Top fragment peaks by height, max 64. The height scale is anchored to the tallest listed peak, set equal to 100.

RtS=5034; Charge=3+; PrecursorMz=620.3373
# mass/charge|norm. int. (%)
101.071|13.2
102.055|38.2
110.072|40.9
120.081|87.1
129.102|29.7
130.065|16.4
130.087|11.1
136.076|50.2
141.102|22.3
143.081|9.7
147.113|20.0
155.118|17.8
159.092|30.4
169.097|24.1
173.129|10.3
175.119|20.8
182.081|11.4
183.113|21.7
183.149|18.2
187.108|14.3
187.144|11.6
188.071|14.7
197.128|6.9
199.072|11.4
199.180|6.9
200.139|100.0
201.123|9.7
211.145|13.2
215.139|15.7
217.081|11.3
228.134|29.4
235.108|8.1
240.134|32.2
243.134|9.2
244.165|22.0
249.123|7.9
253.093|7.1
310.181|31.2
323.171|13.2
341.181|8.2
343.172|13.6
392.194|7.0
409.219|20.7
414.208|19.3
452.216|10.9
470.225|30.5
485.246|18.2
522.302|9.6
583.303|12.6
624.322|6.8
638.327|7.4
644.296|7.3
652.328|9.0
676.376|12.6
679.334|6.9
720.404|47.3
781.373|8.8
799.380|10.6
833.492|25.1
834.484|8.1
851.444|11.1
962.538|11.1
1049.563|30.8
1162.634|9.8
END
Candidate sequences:
* NLPAATEISEITPIFSR | 99%
Calculated monoisotopic mass: 1857.9836 Da; Precursor mass error: +3.5 ppm; Backbone bonds with an ion: 9 of 16; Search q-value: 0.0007
Interpreted peaks: [(200.139, "a2"), (120.081, "imm. F"), (720.404, "y6"), (102.055, "imm. E"), (240.134, "internal-PAA"), (310.181, "y5^2+"), (1049.563, "y9"), (470.225, "internal-PAATE"), (228.134, "b2"), (833.492, "y7"), (175.119, "y1"), (409.219, "y3"), (962.538, "y8"), (522.302, "y4"), (341.181, "internal-PAAT"), (392.194, "y3-17"), (679.334, "b7-18")]

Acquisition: The sample under study is from Drosophila melanogaster. The sample was digested using trypsin. The mass spectrometer used was Q Exactive, with HCD as the fragmentation method.